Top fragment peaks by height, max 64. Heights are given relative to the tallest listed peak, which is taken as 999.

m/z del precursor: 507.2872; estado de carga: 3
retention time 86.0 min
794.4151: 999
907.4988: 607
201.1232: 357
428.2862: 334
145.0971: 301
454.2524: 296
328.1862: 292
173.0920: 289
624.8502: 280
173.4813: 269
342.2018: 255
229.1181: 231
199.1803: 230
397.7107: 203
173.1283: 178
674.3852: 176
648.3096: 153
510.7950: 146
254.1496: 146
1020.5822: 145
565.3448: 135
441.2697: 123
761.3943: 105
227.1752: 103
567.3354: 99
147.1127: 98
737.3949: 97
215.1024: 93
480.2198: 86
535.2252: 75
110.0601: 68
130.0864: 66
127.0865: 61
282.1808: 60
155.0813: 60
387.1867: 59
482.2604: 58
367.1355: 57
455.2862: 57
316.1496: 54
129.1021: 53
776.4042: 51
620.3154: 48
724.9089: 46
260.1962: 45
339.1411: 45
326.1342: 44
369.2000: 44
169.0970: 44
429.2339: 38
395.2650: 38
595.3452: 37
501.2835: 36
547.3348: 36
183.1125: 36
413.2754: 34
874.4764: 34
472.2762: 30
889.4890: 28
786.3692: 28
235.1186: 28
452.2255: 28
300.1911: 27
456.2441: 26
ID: ATVDLLLGGDHPAIK
ID confidence: 99%
Modified residues: none | Calculated mass: 1518.8406 Da | Cleavages seen: 12 of 14 | From protein: Aspartate aminotransferase (CHLRE_02g097900v5, A8I263) | Taxon: Chlamydomonas reinhardtii | Observed mass: 1518.840 Da
Peak identities: 129.1021 = y1-H2O | 130.0864 = y1-NH3 | 145.0971 = a2 | 147.1127 = y1 | 155.0813 = b2-H2O | 169.0970 = internal PA | 173.0920 = b2 | 173.1283 = internal TV-CO | 183.1125 = internal TV-H2O | 199.1803 = internal LL-CO | 201.1232 = internal TV | 215.1024 = internal VD | 227.1752 = internal LL | 229.1181 = internal DL | 235.1186 = internal HP | 254.1496 = b3-H2O | 260.1962 = y2 | 282.1808 = internal PAI | 316.1496 = internal TVD | 328.1862 = internal VDL | 342.2018 = internal DLL | 367.1355 = internal GGDH | 369.2000 = y7++ | 387.1867 = b4 | 397.7107 = y8++ | 428.2862 = y4 | 429.2339 = internal TVDL | 441.2697 = internal VDLL | 454.2524 = y9++ | 455.2862 = internal DLLL | 482.2604 = b5-H2O | 501.2835 = p-H2O+++ | 510.7950 = y10++ | 565.3448 = y5 | 567.3354 = y11++ | 595.3452 = b6-H2O | 624.8502 = y12++ | 674.3852 = y13++ | 724.9089 = y14++ | 737.3949 = y7 | 776.4042 = y8-H2O | 794.4151 = y8 | 889.4890 = y9-H2O | 907.4988 = y9 | 1020.5822 = y10

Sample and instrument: Source species: Chlamydomonas reinhardtii. Experimental condition: material: soluble secretome of mating gametes; extract: SDS-PAGE gel slice, tryptic digest. Protease used: trypsin. MS2 spectra: HCD, acquired on Orbitrap Fusion.